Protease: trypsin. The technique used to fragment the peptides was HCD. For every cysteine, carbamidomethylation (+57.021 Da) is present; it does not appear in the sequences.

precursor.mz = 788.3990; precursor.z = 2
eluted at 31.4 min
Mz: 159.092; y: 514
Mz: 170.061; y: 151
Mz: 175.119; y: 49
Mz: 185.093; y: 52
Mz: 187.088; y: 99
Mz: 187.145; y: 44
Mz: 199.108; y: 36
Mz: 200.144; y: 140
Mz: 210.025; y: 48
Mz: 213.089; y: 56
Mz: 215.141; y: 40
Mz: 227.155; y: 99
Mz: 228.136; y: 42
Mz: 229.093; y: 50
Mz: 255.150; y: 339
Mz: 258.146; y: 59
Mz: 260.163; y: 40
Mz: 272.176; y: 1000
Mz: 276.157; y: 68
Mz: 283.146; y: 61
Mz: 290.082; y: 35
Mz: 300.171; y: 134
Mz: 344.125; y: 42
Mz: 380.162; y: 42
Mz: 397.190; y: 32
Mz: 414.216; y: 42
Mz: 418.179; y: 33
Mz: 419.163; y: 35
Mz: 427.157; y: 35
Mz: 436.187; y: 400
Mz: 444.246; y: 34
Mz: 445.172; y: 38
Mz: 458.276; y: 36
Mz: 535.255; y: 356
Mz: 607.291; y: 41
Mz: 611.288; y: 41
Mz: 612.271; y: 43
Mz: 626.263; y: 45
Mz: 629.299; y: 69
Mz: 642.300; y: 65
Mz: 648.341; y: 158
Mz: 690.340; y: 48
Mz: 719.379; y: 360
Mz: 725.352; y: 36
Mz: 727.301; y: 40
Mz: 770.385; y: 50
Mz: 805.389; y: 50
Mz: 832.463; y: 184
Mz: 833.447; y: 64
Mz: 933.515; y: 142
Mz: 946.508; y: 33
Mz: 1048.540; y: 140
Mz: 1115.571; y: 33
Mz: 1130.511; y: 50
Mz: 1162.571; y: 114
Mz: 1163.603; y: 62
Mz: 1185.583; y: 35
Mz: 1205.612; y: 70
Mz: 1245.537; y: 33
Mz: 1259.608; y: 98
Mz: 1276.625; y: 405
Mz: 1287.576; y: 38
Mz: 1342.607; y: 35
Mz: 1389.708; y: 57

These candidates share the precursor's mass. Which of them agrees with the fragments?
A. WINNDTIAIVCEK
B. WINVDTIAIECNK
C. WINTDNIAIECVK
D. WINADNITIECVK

A (WINNDTIAIVCEK). How many b and y ions does each candidate match? 13 for A, 5 for B, 10 for C and 7 for D.

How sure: confident
Ion assignments: a2 (272.18), immonium W (159.09), y11 (1276.63), y3 (436.19), y6 (719.38), y4 (535.26), y7 (832.46), y5 (648.34), y8 (933.52), y9 (1048.54), b2 (300.17), y10 (1162.57), y11-NH3 (1259.61), y2 (276.16), y2-H2O (258.15), y12 (1389.71), internal-NN (229.09), b5-NH3 (626.26), internal-TI-CO (187.15), internal-IN (228.14), b3 (414.22), b6-NH3 (727.30), internal-TI (215.14), internal-NNDT (445.17), y3-NH3 (419.16), internal-CE (290.08), y3-H2O (418.18), b3-NH3 (397.19)